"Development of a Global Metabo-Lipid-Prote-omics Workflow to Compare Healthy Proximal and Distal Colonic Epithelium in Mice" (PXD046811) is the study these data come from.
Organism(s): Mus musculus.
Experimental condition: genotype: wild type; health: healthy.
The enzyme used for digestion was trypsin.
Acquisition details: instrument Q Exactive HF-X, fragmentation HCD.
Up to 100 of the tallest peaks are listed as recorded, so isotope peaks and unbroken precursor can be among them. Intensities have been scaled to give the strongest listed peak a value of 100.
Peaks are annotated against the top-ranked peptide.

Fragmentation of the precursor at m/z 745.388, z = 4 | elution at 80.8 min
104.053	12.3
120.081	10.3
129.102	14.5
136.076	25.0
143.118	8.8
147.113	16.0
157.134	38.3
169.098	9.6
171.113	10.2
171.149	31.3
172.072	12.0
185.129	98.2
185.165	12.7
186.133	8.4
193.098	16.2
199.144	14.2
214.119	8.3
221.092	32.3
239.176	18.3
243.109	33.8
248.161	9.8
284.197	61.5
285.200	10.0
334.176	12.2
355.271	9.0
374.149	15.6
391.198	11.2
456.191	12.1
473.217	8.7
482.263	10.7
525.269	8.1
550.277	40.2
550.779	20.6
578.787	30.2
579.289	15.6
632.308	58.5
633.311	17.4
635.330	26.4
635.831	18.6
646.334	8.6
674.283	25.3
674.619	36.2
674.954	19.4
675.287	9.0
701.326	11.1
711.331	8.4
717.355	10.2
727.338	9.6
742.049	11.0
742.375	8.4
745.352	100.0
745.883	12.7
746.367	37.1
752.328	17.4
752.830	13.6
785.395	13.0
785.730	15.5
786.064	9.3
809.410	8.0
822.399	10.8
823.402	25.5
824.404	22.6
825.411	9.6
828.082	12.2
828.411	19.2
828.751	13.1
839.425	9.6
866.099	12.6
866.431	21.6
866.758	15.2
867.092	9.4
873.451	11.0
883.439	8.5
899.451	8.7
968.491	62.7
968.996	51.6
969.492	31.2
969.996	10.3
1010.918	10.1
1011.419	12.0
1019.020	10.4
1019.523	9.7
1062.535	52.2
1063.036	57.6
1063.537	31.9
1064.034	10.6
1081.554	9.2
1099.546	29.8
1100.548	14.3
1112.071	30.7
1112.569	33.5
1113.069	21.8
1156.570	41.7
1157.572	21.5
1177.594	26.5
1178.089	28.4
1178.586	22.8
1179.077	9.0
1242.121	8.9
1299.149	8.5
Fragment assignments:
147.113 → y1
248.161 → y2
482.263 → y4
711.331 → y6
839.425 → y7
1081.554 → y9
968.491 → y17++
1019.020 → y18++
1062.535 → y19++
1112.071 → y20++
1177.594 → y21++
785.395 → y21+++
828.082 → y23+++
866.099 → y24+++
185.129 → b2
284.197 → b3
129.102 → y1-H2O
822.399 → y7-NH3
157.134 → a2
243.109 → NGA internal
374.149 → NGAM internal
104.053 → imm. M
136.076 → imm. Y
186.133 → b2 isotope
285.200 → b3 isotope
785.730 → y21+++ isotope
786.064 → y21+++ 2nd isotope
828.411 → y23+++ isotope
828.751 → y23+++ 2nd isotope
866.431 → y24+++ isotope
866.758 → y24+++ 2nd isotope
867.092 → y24+++ 3rd isotope
968.996 → y17++ isotope
969.492 → y17++ 2nd isotope
969.996 → y17++ 3rd isotope
1019.523 → y18++ isotope
1063.036 → y19++ isotope
1063.537 → y19++ 2nd isotope
1064.034 → y19++ 3rd isotope
1112.569 → y20++ isotope
1113.069 → y20++ 2nd isotope
1178.089 → y21++ isotope
1178.586 → y21++ 2nd isotope
1179.077 → y21++ 3rd isotope
Best match: LAVVNGAMVSTPHYSSGLLIEKNDAYTK
Probability: 0.99
Runners-up: none in contention
Mods: none
Calculated mass: 2977.5219 Da
Intensity explained: 50%
Bonds covered: 15 of 27
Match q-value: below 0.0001
Protein match: Mucin-2 (Muc2, Q80Z19)
Measured neutral mass: 2977.523 Da
Probable second peptide in the scan: GYLGPEQLPDC[Carbamidomethyl]LK/2 at m/z 745.37, with b2 221.092, b3 334.176, b4 391.198, y5 632.308, b7 745.352, y7 873.451, y9 1099.546, y10 1156.570